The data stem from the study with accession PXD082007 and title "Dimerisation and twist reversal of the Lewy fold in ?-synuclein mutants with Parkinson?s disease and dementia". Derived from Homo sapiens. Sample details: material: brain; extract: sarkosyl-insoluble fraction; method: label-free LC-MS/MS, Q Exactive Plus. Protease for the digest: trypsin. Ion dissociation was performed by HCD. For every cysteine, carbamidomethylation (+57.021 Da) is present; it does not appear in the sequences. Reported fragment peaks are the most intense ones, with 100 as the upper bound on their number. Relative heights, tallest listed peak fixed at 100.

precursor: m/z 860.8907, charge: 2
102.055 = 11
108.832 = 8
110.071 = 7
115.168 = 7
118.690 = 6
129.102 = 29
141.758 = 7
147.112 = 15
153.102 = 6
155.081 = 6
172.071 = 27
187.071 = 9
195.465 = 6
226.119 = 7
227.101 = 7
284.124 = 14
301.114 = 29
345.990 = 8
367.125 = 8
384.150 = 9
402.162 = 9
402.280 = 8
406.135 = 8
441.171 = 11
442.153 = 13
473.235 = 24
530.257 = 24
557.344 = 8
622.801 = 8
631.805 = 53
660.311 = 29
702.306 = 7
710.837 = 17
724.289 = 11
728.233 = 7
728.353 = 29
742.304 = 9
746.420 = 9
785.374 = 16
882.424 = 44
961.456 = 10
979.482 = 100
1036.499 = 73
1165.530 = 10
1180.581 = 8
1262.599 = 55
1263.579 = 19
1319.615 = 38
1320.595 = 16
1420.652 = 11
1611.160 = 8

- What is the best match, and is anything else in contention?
  * NGETGPQ[+0.9840]GPPGPTGPGGDK | 98%

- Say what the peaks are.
  immonium E (102.055) | y1-H2O+ (129.102) | y1+ (147.112) | GP internal (155.081) | b2+ (172.071) | GE internal (187.071) | PQ[+0.9840] internal (227.101) | GPQ[+0.9840] internal (284.124) | b3+ (301.114) | b4-H2O+ (384.150) | b4+ (402.162) | b5-H2O+ (441.171) | b5-NH3+ (442.153) | y5+ (473.235) | y6+ (530.257) | y14-H2O++ (622.801) | y14++ (631.805) | y15++ (660.311) | y16++ (710.837) | b8-H2O+ (724.289) | y8+ (728.353) | b8+ (742.304) | y9+ (785.374) | y10+ (882.424) | y11-H2O+ (961.456) | y11+ (979.482) | y12+ (1036.499) | y13+ (1165.530) | y14+ (1262.599) | y15+ (1319.615) | y16+ (1420.652)

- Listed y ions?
  y1, y5, y6, y8, y9, y10, y11, y12, y13, y14, y15 and y16.

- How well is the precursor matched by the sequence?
  The computed m/z is 860.8923; the error is therefore -1.8 ppm.

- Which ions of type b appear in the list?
  b2, b3, b4 and b8.

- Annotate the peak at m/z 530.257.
  The peak at m/z 530.257 is y6+: the last 6 residues (GPGGDK), charge 1+.